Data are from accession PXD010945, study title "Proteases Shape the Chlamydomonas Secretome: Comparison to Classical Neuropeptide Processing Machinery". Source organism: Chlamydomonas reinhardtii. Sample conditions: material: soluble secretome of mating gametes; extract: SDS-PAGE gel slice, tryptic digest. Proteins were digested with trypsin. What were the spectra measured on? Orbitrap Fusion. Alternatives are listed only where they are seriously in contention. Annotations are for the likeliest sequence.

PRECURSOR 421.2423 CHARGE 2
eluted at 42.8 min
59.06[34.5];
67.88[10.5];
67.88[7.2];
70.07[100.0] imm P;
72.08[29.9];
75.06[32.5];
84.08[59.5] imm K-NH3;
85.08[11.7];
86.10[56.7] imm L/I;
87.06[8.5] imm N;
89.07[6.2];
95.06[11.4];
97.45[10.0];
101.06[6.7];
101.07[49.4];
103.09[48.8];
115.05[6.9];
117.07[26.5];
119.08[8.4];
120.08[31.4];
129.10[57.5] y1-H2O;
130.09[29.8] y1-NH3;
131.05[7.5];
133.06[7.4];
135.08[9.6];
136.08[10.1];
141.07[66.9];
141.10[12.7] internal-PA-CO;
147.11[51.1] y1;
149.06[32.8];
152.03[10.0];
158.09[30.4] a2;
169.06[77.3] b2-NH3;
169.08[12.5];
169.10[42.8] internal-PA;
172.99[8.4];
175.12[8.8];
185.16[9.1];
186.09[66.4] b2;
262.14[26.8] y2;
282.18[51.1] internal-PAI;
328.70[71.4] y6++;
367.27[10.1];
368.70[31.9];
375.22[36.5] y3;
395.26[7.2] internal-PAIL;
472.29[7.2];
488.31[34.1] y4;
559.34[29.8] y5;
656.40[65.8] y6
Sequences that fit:
1. ANPAILDK [99%]
Mods: none
Elemental formula: C37H64N10O12
Monoisotopic mass: 840.4705 Da
Share of listed intensity explained: 62%
Backbone bonds with an ion: 6 of 7
Organism: Chlamydomonas reinhardtii
Precursor neutral mass: 840.470 Da
Residues whose order the peaks leave open: A1-N2